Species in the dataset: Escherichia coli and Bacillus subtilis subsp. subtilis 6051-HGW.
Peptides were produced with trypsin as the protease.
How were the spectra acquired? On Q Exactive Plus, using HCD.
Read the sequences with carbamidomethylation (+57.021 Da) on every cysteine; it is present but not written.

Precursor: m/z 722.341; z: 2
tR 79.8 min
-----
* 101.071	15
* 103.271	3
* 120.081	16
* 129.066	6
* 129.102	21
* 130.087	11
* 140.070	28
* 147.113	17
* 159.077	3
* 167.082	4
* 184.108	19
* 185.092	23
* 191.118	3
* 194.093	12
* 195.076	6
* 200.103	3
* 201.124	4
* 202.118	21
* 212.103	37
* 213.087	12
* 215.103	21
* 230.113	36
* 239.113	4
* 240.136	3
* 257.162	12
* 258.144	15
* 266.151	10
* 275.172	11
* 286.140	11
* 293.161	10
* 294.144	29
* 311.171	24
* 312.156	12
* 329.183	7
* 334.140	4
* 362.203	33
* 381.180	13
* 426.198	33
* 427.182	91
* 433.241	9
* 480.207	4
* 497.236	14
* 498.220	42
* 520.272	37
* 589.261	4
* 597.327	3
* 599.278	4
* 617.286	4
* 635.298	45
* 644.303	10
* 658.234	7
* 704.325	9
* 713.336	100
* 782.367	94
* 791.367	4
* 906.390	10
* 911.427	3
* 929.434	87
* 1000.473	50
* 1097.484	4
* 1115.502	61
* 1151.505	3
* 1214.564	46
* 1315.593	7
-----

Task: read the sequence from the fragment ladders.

The uncharged mass of the precursor at m/z 722.341 (2+) is 1442.667 Da.

Series: y; read from: C-terminus; start: water plus a proton (19.018):
y1 147.113: +128.095 = K
y2 275.172: +128.059 = Q
y3 362.203: +87.031 = S
y4 433.241: +71.038 = A
y5 520.272: +87.031 = S
y6 635.298: +115.026 = D
y7 782.367: +147.069 = F
y8 929.434: +147.067 = F
y9 1000.473: +71.039 = A
y10 1115.502: +115.029 = D
y11 1214.564: +99.062 = V
Final y -> MH+: 229.11 = tentatively Q + T, order unknown

Reading the b ions from the N-terminus, with a proton (1.007) as the start:
b2 230.113: +229.106 = tentatively Q + T, order unknown
b3 329.183: +99.070 = V

Result: [229.106 Da]VDAFFDSASQK, incomplete where a mass is shown.

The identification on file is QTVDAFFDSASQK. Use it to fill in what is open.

229.106 = QT (calculated 229.106)
The whole peptide comes to 1442.668 Da, against 1442.667 measured.

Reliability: secure, 99%
Fragment matches: 713.34 [p-H2O^2+] | 782.37 [y7] | 427.18 [b4-NH3] | 929.43 [y8] | 1115.50 [y10] | 1000.47 [y9] | 1214.56 [y11] | 635.30 [y6] | 498.22 [b5-NH3] | 212.10 [b2-H2O] | 520.27 [y5] | 230.11 [b2] | 426.20 [b4-H2O] | 362.20 [y3] | 311.17 [b3-H2O] | 202.12 [a2] | 215.10 [internal-VD] | 129.10 [y1-H2O] | 147.11 [y1] | 120.08 [imm(F)] | 101.07 [a1] | 258.14 [y2-NH3] | 497.24 [b5-H2O] | 213.09 [b2-NH3] | 257.16 [y2-H2O] | 312.16 [b3-NH3] | 275.17 [y2] | 130.09 [y1-NH3] | 286.14 [internal-VDA] | 644.30 [b6-H2O] | 906.39 [b8-H2O] | 433.24 [y4] | 329.18 [b3] | 791.37 [b7-H2O] | 617.29 [y6-H2O] | 599.28 [y11-NH3^2+] | 201.12 [internal-TV] | 1097.48 [y10-H2O] | 334.14 [internal-DAF] | 911.43 [y8-H2O] | 1151.51 [b11-H2O] | 159.08 [internal-SA]